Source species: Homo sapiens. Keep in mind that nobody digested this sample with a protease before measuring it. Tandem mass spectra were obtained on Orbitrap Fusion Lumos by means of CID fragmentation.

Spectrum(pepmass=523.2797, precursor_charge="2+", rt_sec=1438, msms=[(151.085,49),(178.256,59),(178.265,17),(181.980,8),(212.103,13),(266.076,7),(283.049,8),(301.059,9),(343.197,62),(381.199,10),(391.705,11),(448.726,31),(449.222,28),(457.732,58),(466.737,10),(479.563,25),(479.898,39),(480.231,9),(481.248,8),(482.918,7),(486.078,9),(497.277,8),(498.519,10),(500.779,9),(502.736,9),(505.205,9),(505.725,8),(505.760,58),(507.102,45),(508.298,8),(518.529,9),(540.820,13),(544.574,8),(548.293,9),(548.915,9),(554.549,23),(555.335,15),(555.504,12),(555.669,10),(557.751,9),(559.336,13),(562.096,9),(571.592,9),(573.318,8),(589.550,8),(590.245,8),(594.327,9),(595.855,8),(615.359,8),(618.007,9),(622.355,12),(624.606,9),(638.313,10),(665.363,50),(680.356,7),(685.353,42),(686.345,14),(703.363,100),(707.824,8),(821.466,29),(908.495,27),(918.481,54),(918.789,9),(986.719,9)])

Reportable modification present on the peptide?
None to report.

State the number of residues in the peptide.
9 amino acid residues.

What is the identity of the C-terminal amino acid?
The residue is leucine or isoleucine (L/I).

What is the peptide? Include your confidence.
HSRPPQPNI 0.99

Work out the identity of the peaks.
b(6) 703.363; y(3) 343.197; b(8)++ 457.732; y(6) 665.363; b(6)-H2O 685.353; b(8)-H2O++ 448.726; y(7) 821.466; b(8)-NH3++ 449.222; y(8) 908.495; b(7)-H2O++ 391.705; b(3) 381.199

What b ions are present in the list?
b3, b6 and b8.